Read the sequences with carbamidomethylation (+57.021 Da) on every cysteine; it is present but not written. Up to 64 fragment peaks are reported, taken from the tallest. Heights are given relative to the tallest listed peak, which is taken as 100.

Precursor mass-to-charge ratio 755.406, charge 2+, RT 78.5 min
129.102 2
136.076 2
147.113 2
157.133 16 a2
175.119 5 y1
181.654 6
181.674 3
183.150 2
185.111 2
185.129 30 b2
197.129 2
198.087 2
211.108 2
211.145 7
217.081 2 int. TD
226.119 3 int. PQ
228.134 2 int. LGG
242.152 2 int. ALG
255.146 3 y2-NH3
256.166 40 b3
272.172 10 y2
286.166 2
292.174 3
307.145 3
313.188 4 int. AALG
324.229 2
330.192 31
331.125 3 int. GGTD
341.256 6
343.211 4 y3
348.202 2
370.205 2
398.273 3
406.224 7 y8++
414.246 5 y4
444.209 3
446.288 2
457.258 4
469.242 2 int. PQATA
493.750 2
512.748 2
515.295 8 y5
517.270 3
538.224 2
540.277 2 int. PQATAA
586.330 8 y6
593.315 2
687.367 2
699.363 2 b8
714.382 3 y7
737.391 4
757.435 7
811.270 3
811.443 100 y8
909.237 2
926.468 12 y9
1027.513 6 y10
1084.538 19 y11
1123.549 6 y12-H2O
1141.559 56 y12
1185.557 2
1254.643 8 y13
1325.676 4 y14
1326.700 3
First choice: LAALGGTDPQATAAPR
Match confidence: secure
Mods: none | Molecular formula: C64H108N20O22 | Share of listed intensity explained: 74% | Cleavages seen: 14 of 15 | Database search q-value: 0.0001 | From protein: Antitoxin VapB32 (vapB32, P9WJ33) | Organism: Mycobacterium tuberculosis | Precursor neutral mass: 1508.797 Da

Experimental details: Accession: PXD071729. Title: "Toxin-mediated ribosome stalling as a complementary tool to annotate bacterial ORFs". The material is from Mycobacterium tuberculosis H37Rv. The enzyme used for digestion was trypsin. Instrument = Orbitrap Eclipse.